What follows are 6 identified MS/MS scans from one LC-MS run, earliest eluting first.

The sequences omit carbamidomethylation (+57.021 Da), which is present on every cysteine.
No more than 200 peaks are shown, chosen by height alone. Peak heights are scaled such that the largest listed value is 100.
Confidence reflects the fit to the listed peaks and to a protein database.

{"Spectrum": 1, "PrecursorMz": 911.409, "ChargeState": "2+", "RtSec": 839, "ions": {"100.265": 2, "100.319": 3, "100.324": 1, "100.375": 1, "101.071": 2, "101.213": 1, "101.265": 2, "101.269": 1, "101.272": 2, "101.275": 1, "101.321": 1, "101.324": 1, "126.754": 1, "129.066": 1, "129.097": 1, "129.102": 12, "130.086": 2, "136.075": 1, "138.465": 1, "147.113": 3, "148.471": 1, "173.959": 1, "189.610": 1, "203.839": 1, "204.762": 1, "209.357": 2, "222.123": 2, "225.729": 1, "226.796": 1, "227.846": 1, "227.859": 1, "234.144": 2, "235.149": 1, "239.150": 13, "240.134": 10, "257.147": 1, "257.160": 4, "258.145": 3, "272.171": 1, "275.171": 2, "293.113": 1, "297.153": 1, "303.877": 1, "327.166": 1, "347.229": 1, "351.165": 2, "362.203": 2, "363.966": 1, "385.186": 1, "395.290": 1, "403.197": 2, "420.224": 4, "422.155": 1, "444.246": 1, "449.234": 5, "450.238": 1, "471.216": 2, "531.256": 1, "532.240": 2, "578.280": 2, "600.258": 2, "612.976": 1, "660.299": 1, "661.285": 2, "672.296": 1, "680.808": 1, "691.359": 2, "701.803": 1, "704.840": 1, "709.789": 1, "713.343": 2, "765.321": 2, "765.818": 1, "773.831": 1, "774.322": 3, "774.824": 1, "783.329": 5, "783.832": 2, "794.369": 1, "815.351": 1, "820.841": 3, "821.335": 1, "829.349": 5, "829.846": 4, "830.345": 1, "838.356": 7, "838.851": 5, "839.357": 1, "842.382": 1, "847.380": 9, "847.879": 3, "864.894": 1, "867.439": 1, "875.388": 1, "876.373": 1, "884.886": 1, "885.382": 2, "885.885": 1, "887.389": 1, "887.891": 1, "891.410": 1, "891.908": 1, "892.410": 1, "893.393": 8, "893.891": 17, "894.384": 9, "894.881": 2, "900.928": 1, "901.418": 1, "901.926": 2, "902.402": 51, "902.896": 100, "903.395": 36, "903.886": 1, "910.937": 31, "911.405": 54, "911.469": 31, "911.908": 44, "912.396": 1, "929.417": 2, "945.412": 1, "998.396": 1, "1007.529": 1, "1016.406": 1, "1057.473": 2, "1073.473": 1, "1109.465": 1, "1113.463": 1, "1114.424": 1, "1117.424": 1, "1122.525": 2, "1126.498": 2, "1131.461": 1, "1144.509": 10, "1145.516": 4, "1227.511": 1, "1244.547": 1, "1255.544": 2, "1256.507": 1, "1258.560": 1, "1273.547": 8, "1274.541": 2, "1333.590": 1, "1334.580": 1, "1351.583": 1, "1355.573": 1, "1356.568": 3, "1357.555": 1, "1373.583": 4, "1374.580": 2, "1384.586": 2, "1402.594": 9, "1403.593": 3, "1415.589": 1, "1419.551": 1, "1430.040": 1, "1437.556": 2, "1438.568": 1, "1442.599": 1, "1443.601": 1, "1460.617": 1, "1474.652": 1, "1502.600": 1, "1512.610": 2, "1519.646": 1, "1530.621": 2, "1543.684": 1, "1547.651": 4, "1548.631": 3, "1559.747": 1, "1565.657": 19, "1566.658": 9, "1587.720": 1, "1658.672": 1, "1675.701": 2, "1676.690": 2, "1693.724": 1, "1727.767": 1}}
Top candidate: QKYEESQSELESSQK + a sodium ion in place of a proton (+21.982 Da) (site open), 90%
Fragment assignments: y1 147.113; y2 275.171; y3 362.203; y4 449.234; y5 578.280; y6 691.359; y7 842.382; y8 929.417; y9 1057.473; y10 1144.509; y11 1273.547; y12 1402.594; y12++ 701.803; y13 1565.657; y13++ 783.329; y14++ 847.380; b2 257.160; b3 420.224; b7 893.393; b9 1131.461; b10 1244.547; b11 1373.583; b12 1460.617; b13 1547.651; b13++ 774.322; b14 1675.701; b14++ 838.356; y1-H2O 129.102; y1-NH3 130.086; y2-NH3 258.145; y10-H2O 1126.498; y11-H2O 1255.544; y12-H2O 1384.586; y13-NH3 1548.631; b2-H2O 239.150; b2-NH3 240.134; b3-NH3 403.197; b4-H2O 531.256; b4-NH3 532.240; b5-H2O 660.299; b5-NH3 661.285; b7-H2O 875.388; b7-NH3 876.373; b9-NH3 1114.424; b10-NH3 1227.511; b11-H2O 1355.573; b12-H2O 1442.599; b13-NH3 1530.621; b13-H2O++ 765.321; b14-NH3 1658.672; b14-H2O++ 829.349; a1 101.071; a13 1519.646; prec-H2O++ 902.402; prec-NH3++ 902.896; prec++ 911.405; int(YE) 293.113; int(YEE) 422.155; imm Y 136.075; y4 iso1 450.238; b13-H2O++ iso1 765.818; b13++ iso1 774.824; y13++ iso1 783.832; b14-H2O++ iso1 829.846; b14-H2O++ iso2 830.345; b14++ iso1 838.851; b14++ iso2 839.357; y14++ iso1 847.879; prec-NH3++ iso1 903.395; prec++ iso1 911.908; y10 iso1 1145.516; y11 iso1 1274.541; b11 iso1 1374.580; y12 iso1 1403.593; b12-H2O iso1 1443.601; y13 iso1 1566.658; b14 iso1 1676.690

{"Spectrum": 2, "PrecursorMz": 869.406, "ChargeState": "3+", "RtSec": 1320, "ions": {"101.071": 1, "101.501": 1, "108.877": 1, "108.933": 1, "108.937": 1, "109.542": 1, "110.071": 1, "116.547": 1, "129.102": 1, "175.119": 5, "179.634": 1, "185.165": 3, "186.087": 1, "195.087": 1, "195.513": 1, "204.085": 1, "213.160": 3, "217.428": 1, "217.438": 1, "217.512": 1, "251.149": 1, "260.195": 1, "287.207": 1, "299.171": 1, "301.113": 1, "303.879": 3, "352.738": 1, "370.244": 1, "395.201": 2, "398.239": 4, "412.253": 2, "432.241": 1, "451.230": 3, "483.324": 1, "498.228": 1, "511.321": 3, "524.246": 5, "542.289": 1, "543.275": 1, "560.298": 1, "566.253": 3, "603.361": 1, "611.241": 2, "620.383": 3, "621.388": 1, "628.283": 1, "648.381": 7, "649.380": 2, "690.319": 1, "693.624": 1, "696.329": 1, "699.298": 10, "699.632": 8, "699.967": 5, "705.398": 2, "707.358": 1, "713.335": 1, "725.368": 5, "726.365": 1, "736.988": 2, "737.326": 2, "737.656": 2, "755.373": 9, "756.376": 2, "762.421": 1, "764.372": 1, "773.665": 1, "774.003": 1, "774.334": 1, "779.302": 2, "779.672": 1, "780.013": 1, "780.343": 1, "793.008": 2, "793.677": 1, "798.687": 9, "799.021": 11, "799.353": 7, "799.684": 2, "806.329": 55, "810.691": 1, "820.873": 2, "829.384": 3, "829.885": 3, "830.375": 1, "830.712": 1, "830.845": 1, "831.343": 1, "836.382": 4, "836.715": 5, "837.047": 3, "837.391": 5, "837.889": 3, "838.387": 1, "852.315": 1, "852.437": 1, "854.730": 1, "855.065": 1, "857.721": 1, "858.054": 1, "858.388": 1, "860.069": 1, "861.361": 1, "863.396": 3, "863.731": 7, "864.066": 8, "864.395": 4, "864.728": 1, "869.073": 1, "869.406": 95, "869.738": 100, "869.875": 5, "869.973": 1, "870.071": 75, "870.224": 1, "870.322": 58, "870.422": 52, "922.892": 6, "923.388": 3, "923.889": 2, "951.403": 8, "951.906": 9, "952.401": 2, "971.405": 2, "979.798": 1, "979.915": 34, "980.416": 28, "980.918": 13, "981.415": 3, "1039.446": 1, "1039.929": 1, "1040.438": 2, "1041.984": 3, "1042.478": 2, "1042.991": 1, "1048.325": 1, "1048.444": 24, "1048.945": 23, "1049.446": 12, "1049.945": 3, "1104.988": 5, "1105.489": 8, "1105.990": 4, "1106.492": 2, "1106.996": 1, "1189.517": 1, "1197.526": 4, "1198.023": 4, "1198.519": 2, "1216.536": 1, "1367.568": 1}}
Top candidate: VLGQLHGGPSSCSATGTNRSDQ(deam)YGR, 98%
Intensity explained: 67%
Fragment assignments: y1 175.119; y3 395.201; y4 524.246; y11++ 628.283; y15++ 830.845; y17++ 922.892; y18++ 951.403; y19++ 979.915; y20++ 1048.444; y21++ 1104.988; y23++ 1197.526; y23+++ 798.687; y24+++ 836.382; b2 213.160; b4 398.239; b5 511.321; b6 648.381; b7 705.398; b8 762.421; b21++ 1041.984; b24++ 1216.536; y19-NH3++ 971.405; y20-H2O++ 1039.446; y20-NH3++ 1039.929; a2 185.165; a4 370.244; a6 620.383; prec-H2O+++ 863.396; prec-NH3+++ 863.731; prec+++ 869.406; int(GQ) 186.087; int(HG) 195.087; int(LH) 251.149; int(LGQ) 299.171; int(LGQL) 412.253; imm Q 101.071; imm H 110.071; a6 iso1 621.388; b6 iso1 649.380; y23+++ iso1 799.021; y23+++ iso2 799.353; y23+++ iso3 799.684; y15++ iso1 831.343; y24+++ iso1 836.715; y24+++ iso2 837.047; prec-NH3+++ iso1 864.066; prec-NH3+++ iso2 864.395; prec-NH3+++ iso3 864.728; prec+++ iso1 869.738; prec+++ iso2 870.071; y17++ iso1 923.388; y17++ iso2 923.889; y18++ iso1 951.906; y18++ iso2 952.401; y19++ iso1 980.416; y19++ iso2 980.918; y19++ iso3 981.415; y20-NH3++ iso1 1040.438; b21++ iso1 1042.478; y20++ iso1 1048.945; y20++ iso2 1049.446; y20++ iso3 1049.945; y21++ iso1 1105.489; y21++ iso2 1105.990; y21++ iso3 1106.492; y23++ iso1 1198.023; y23++ iso2 1198.519

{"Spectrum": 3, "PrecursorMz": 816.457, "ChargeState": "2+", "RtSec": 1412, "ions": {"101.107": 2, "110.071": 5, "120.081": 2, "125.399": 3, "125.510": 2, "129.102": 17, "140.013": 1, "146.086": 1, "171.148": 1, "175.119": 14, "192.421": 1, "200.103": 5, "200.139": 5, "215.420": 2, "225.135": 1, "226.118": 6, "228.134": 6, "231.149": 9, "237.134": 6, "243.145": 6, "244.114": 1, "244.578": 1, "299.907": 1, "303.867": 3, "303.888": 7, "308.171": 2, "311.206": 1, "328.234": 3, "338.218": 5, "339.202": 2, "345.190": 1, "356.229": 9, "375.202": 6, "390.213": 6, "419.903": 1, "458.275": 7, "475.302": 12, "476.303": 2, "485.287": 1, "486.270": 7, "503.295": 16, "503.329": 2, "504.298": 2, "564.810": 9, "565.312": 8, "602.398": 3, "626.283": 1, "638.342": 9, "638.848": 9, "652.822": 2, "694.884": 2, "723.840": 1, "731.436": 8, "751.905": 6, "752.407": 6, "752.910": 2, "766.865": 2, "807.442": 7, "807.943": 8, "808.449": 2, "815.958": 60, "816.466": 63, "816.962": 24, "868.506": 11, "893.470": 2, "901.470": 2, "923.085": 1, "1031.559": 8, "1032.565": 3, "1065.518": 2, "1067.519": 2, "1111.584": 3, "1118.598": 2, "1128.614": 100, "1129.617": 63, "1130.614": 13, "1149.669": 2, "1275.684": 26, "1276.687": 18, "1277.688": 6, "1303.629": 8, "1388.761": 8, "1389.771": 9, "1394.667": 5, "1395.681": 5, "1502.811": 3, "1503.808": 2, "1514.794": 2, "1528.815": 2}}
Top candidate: KNIFPYHEVTVKR with an M+1 precursor, 99%
Intensity explained: 83%
Fragment assignments: y1 175.119; y4 503.329; y5 602.398; y6 731.436; y7 868.506; y8 1031.559; y9 1128.614; y9++ 564.810; y10 1275.684; y10++ 638.342; y11 1388.761; y11++ 694.884; y12 1502.811; y12++ 751.905; b2 243.145; b3 356.229; b4 503.295; y9-NH3 1111.584; b2-H2O 225.135; b2-NH3 226.118; b3-H2O 338.218; b3-NH3 339.202; b4-H2O 485.287; b4-NH3 486.270; a1 101.107; a3 328.234; a4 475.302; prec-NH3++ 807.442; prec++ 815.958; int(NI-CO) 200.139; int(NI) 228.134; int(NIF) 375.202; imm H 110.071; imm F 120.081; a4 iso1 476.303; b4 iso1 504.298; y9++ iso1 565.312; y10++ iso1 638.848; y12++ iso1 752.407; y12++ iso2 752.910; prec-NH3++ iso1 807.943; prec-NH3++ iso2 808.449; prec++ iso1 816.466; prec++ iso2 816.962; y8 iso1 1032.565; y9 iso1 1129.617; y9 iso2 1130.614; y10 iso1 1276.687; y10 iso2 1277.688; y11 iso1 1389.771; y12 iso1 1503.808

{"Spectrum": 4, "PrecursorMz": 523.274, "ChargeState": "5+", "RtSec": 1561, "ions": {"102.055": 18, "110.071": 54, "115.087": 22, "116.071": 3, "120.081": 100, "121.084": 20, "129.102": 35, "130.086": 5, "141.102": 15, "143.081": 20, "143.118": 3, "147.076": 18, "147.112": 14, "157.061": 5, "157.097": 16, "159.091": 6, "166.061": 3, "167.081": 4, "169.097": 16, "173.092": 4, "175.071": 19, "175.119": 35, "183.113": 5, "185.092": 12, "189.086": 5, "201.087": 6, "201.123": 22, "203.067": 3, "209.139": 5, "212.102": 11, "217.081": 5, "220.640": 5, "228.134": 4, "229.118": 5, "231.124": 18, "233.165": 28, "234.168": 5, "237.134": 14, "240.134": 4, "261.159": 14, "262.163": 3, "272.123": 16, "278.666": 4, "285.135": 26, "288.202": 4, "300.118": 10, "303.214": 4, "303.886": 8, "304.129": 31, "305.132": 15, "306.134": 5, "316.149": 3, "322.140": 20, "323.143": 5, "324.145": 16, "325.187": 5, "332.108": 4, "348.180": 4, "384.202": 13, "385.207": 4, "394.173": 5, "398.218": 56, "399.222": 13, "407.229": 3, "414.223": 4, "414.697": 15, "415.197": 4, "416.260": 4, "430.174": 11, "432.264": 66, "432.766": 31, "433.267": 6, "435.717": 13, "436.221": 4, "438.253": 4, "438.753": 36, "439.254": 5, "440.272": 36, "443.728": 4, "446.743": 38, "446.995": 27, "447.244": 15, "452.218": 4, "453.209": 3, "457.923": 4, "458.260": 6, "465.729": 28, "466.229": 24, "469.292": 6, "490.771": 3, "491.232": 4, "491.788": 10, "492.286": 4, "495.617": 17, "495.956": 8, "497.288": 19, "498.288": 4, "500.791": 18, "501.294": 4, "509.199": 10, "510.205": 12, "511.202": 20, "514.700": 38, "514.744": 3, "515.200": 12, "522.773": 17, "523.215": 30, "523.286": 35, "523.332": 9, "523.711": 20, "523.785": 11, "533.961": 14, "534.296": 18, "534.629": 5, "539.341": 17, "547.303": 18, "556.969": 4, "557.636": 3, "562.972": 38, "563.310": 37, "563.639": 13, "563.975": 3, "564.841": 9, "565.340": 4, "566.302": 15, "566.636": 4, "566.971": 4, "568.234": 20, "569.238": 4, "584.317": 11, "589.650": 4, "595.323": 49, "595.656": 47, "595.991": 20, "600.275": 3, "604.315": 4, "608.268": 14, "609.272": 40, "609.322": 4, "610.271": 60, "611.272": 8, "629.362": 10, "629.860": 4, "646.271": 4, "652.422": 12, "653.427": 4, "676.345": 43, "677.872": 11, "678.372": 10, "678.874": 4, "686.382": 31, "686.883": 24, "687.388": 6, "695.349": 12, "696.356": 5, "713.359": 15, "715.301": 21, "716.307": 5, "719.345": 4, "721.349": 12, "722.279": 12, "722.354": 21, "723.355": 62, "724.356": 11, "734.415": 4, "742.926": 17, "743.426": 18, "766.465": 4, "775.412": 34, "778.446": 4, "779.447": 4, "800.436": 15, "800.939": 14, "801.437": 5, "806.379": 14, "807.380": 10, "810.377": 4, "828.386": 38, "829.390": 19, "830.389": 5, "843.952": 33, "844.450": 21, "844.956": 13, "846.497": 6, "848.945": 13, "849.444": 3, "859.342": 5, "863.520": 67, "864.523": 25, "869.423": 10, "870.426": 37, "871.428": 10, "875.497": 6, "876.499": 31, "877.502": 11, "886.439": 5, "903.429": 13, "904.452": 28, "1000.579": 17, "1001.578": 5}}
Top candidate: LFHVSEDPSDLNEKHPNLVHKR with an M+1 precursor, 99%
Intensity explained: 53%
Fragment assignments: y1 175.119; y2 303.214; y3 440.272; y3++ 220.640; y4 539.341; y5 652.422; y6 766.465; y7 863.520; y7++ 432.264; y8 1000.579; y8++ 500.791; y9++ 564.841; y10++ 629.362; y11++ 686.382; y11+++ 457.923; y12++ 742.926; y12+++ 495.617; y13++ 800.436; y13+++ 533.961; y14++ 843.952; y14+++ 562.972; y15+++ 595.323; b2 261.159; b3 398.218; b4 497.288; b5 584.317; b6 713.359; b7 828.386; b7++ 414.697; b14++ 806.379; y7-NH3 846.497; y11-NH3++ 677.872; y12-NH3++ 734.415; b5-H2O 566.302; b6-H2O 695.349; b6-H2O++ 348.180; b7-H2O 810.377; a2 233.165; a4 469.292; int(PS-CO) 157.097; int(PS-H2O) 167.081; int(SD-CO) 175.071; int(PS) 185.092; int(SE-CO) 189.086; int(DL-CO) 201.123; int(SD) 203.067; int(HV-CO) 209.139; int(PN) 212.102; int(SE) 217.081; int(LN) 228.134; int(DL) 229.118; int(HV) 237.134; int(FH) 285.135; int(DPS) 300.118; int(VSE) 316.149; int(PNL) 325.187; int(SED) 332.108; int(FHV) 384.202; int(HVSE) 453.209; imm E 102.055; imm H 110.071; imm F 120.081; imm F iso1 121.084; a2 iso1 234.168; b2 iso1 262.163; int(FHV) iso1 385.207; b3 iso1 399.222; b7++ iso1 415.197; y7++ iso1 432.766; y7++ iso2 433.267; y11+++ iso1 458.260; y12+++ iso1 495.956; b4 iso1 498.288; y8++ iso1 501.294; y13+++ iso1 534.296; y13+++ iso2 534.629; y14+++ iso1 563.310; y14+++ iso2 563.639; y14+++ iso3 563.975; y9++ iso1 565.340; y15+++ iso1 595.656; y15+++ iso2 595.991; y10++ iso1 629.860; y5 iso1 653.427; y11-NH3++ iso1 678.372; y11-NH3++ iso2 678.874; y11++ iso1 686.883; y11++ iso2 687.388; b6-H2O iso1 696.356; y12++ iso1 743.426; y13++ iso1 800.939; y13++ iso2 801.437; b7 iso1 829.390; b7 iso2 830.389; y14++ iso1 844.450; y14++ iso2 844.956; y7 iso1 864.523; y8 iso1 1001.578

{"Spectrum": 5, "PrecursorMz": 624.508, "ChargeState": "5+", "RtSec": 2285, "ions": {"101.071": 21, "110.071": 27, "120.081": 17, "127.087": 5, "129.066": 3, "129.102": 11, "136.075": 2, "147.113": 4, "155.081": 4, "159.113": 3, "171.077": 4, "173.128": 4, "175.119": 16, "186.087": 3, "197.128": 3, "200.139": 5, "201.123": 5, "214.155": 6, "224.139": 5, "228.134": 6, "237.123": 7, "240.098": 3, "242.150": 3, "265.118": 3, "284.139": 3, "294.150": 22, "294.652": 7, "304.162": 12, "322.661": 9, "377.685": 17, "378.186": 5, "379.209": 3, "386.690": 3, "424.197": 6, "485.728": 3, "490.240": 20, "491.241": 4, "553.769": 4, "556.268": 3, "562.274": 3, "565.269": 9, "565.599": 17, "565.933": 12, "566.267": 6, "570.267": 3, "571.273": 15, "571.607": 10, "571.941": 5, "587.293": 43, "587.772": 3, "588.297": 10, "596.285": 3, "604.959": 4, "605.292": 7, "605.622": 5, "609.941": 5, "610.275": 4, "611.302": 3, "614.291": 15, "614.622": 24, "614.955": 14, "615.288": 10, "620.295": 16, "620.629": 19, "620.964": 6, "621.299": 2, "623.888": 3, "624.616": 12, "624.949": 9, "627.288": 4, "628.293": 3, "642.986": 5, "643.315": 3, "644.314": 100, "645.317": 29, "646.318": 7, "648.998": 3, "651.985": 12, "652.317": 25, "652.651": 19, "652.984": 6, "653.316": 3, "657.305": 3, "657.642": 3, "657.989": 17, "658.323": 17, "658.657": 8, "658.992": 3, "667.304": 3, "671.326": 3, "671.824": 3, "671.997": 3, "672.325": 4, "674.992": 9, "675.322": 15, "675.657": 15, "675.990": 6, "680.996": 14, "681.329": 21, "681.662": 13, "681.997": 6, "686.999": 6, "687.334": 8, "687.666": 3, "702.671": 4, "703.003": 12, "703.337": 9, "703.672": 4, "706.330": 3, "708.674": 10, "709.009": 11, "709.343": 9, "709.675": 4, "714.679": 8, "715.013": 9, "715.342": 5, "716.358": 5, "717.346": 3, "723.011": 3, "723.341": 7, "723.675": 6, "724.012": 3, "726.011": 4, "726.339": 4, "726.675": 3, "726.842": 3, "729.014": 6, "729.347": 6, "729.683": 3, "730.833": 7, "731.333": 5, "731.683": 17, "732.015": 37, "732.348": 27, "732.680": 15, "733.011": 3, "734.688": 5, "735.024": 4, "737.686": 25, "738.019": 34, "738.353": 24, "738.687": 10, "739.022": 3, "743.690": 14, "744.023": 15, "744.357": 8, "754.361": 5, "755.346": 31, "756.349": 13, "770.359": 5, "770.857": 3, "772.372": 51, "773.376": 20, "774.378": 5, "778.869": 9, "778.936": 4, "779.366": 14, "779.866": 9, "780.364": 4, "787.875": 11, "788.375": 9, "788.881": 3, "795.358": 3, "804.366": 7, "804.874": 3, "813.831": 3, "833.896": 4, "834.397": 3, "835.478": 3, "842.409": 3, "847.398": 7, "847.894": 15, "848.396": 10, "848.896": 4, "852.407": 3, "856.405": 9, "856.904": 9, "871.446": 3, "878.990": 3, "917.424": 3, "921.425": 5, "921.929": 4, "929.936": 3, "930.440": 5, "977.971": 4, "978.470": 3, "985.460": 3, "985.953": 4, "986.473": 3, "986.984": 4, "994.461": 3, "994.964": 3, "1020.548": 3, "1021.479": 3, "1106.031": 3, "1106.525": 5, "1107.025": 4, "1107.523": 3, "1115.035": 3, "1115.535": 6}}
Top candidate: QLHEAHRDFGPASQHFLSTSVQGPWER with an M+1 precursor, 99%
Intensity explained: 50%
Fragment assignments: y1 175.119; y2 304.162; y3 490.240; y4 587.293; y4++ 294.150; y5 644.314; y5++ 322.661; y6 772.372; y6++ 386.690; y7 871.446; y17+++ 642.986; b2 242.150; b3 379.209; b10++ 596.285; b14++ 787.875; b15++ 856.405; b15+++ 571.273; b16++ 929.936; b16+++ 620.295; b17+++ 657.989; b18+++ 686.999; y4-NH3 570.267; y5-NH3 627.288; y6-H2O 754.361; y6-NH3 755.346; y6-H2O++ 377.685; y10-NH3++ 565.269; b2-H2O 224.139; b8-NH3++ 485.728; b10-NH3++ 587.772; b12-H2O++ 671.326; b12-NH3++ 671.824; b14-H2O++ 778.869; b14-NH3++ 779.366; b15-H2O++ 847.398; b15-NH3++ 847.894; b16-NH3++ 921.425; b17-NH3++ 977.971; b18-NH3++ 1021.479; b20-H2O++ 1115.035; a1 101.071; a2 214.155; int(GP-CO) 127.087; int(GP) 155.081; int(LS-CO) 173.128; int(QG) 186.087; int(VQ-CO) 200.139; int(LS) 201.123; int(VQ) 228.134; int(PW) 284.139; int(ASQH) 424.197; imm H 110.071; imm F 120.081; y4++ iso1 294.652; y6-H2O++ iso1 378.186; y3 iso1 491.241; b15+++ iso1 571.607; b15+++ iso2 571.941; y4 iso1 588.297; b16+++ iso1 620.629; b16+++ iso2 620.964; b16+++ iso3 621.299; y5-NH3 iso1 628.293; y17+++ iso1 643.315; y5 iso1 645.317; y5 iso2 646.318; b17+++ iso1 658.323; b17+++ iso2 658.657; b17+++ iso3 658.992; b12-NH3++ iso1 672.325; b18+++ iso1 687.334; b18+++ iso2 687.666; y6-NH3 iso1 756.349; y6 iso1 773.376; y6 iso2 774.378; b14-NH3++ iso1 779.866; b14-NH3++ iso2 780.364; b14++ iso1 788.375; b14++ iso2 788.881; b15-NH3++ iso1 848.396; b15-NH3++ iso2 848.896; b15++ iso1 856.904; b16-NH3++ iso1 921.929; b16++ iso1 930.440; b17-NH3++ iso1 978.470; b20-H2O++ iso1 1115.535

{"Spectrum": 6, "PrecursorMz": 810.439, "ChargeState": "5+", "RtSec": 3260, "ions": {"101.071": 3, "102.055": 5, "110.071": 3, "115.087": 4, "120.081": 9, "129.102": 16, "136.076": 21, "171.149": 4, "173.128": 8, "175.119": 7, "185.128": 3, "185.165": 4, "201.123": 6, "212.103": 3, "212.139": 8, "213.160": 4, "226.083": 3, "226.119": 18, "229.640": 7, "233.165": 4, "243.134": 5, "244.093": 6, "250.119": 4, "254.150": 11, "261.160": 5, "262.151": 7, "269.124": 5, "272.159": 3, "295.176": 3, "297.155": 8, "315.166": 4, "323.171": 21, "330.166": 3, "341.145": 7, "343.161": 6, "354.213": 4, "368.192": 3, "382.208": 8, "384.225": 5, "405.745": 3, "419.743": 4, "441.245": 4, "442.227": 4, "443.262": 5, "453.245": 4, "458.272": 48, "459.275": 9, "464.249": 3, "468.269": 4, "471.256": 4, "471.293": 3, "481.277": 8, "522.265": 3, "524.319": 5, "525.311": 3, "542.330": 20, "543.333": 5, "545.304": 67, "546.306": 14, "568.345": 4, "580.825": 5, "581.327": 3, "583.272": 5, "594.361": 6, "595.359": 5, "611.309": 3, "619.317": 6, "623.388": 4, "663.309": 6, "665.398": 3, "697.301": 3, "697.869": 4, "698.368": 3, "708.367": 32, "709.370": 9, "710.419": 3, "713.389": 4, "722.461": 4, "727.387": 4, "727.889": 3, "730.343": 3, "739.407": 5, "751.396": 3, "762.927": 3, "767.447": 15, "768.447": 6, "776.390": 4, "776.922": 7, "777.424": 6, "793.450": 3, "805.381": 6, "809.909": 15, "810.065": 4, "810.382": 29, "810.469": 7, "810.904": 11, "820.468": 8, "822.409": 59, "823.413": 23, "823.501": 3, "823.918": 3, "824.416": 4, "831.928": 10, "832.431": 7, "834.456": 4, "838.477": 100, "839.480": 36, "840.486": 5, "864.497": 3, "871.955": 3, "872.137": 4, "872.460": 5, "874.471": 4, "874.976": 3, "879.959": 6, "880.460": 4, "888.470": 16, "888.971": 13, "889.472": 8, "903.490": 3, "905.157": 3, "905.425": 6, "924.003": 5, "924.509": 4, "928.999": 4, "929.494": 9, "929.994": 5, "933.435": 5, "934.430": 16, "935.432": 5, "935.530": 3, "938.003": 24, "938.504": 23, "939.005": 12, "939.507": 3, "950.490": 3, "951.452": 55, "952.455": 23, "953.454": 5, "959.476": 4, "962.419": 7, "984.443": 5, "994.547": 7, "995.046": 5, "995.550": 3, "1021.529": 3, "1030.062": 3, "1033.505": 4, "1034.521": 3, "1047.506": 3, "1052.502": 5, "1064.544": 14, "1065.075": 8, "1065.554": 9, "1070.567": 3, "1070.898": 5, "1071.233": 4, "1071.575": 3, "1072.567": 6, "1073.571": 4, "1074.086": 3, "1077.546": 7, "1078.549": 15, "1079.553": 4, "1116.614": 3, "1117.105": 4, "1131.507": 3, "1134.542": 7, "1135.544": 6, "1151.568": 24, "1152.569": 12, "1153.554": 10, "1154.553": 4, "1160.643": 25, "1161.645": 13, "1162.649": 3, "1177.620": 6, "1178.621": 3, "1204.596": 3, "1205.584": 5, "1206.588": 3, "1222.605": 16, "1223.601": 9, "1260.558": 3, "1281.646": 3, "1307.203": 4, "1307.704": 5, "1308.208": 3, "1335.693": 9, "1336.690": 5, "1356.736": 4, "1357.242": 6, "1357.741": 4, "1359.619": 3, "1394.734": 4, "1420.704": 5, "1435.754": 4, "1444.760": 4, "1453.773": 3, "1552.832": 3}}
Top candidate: VKATAAPAGAPPQPQDLEFTKLPNGLVIASLENYSPVSR with an M+1 precursor, 85%
Intensity explained: 64%
Fragment assignments: y1 175.119; y2 262.151; y4 458.272; y4++ 229.640; y5 545.304; y6 708.367; y7 822.409; y8 951.452; y9 1064.544; y10 1151.568; y11 1222.605; y12 1335.693; y29+++ 1070.567; b5 471.293; b6 542.330; b8 710.419; b9 767.447; b9++ 384.225; b10 838.477; b10++ 419.743; b11 935.530; b11++ 468.269; b13 1160.643; b13++ 580.825; b18++ 871.955; b22++ 1116.614; b26++ 1307.203; b27++ 1356.736; y4-NH3 441.245; y7-NH3 805.381; y8-H2O 933.435; y8-NH3 934.430; y9-NH3 1047.506; y10-NH3 1134.542; y11-H2O 1204.596; y11-NH3 1205.584; y26-NH3++ 1435.754; b6-H2O 524.319; b10-H2O 820.468; int(SL-CO) 173.128; int(IA) 185.128; int(LV-CO) 185.165; int(SL) 201.123; int(PN) 212.103; int(LV) 213.160; int(PQ) 226.119; int(LE) 243.134; int(QD) 244.093; int(IAS-H2O) 254.150; int(PNG) 269.124; int(IAS) 272.159; int(APAG) 297.155; int(ATAA) 315.166; int(PPQ) 323.171; int(SLE) 330.166; int(PQD) 341.145; int(LPNG) 382.208; int(PNGLV) 481.277; int(PQDLE) 583.272; int(PNGLVI) 594.361; int(PPQPQD) 663.309; int(PQDLEF) 730.343; imm Q 101.071; imm E 102.055; imm F 120.081; imm Y 136.076; y4 iso1 459.275; b6 iso1 543.333; y5 iso1 546.306; b13++ iso1 581.327; y6 iso1 709.370; b9 iso1 768.447; y7 iso1 823.413; y7 iso2 824.416; b10 iso1 839.480; b10 iso2 840.486; b18++ iso1 872.460; y8-NH3 iso1 935.432; y8 iso1 952.455; y8 iso2 953.454; y9 iso1 1065.554; y29+++ iso1 1070.898; y29+++ iso2 1071.233; y29+++ iso3 1071.575; y10-NH3 iso1 1135.544; y10 iso1 1152.569; b13 iso1 1161.645; b13 iso2 1162.649; y11-NH3 iso1 1206.588; y11 iso1 1223.601; b26++ iso1 1307.704; b26++ iso2 1308.208; y12 iso1 1336.690; b27++ iso1 1357.242; b27++ iso2 1357.741

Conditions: Sample species: Homo sapiens. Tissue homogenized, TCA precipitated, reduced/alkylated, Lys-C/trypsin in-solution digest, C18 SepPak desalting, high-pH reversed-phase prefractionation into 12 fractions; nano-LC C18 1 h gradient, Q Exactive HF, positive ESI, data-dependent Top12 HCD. Sample conditions: material: right atrium biopsy; clinical group: mitral valve regurgitation; fraction: 5. Digestion was done with trypsin. Ion dissociation was performed by HCD.